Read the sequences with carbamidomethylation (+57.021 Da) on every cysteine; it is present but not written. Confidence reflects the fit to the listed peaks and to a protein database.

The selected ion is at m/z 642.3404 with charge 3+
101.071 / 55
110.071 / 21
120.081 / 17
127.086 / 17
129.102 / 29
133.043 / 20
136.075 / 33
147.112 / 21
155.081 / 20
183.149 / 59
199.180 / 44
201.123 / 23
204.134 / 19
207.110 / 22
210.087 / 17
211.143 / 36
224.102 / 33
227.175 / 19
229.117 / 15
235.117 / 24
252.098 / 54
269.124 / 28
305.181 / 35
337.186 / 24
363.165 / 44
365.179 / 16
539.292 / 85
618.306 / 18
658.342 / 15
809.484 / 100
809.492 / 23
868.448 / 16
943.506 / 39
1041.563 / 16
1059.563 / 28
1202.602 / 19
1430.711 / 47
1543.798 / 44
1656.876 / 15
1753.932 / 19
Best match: NGPLIDLCVGPHIPHTGK (0.99)
Chemical formula: C85H137N25O24S | Calculated mass: 1923.9989 Da | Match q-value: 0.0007 | Measured neutral mass: 1923.999 Da
Matched peaks: 110.071 (H immonium); 129.102 (y1-18); 133.043 (C(cam) immonium); 147.112 (y1); 204.134 (y2); 252.098 (b3-17); 269.124 (b3); 305.181 (y3); 365.179 (b4-17); 539.292 (y5); 658.342 (y12(2+)); 943.506 (y9); 1202.602 (y11); 1430.711 (y13); 1543.798 (y14); 1656.876 (y15); 1753.932 (y16)

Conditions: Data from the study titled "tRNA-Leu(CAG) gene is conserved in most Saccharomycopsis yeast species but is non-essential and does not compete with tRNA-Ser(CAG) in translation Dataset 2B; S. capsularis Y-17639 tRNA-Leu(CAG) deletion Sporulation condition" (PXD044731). The sample derives from Saccharomycopsis capsularis. Protein digestion was performed with trypsin. Spectra were acquired on Q Exactive. Peaks come from MaxQuant's processed lists, in which most multiply charged fragments are given as 1+.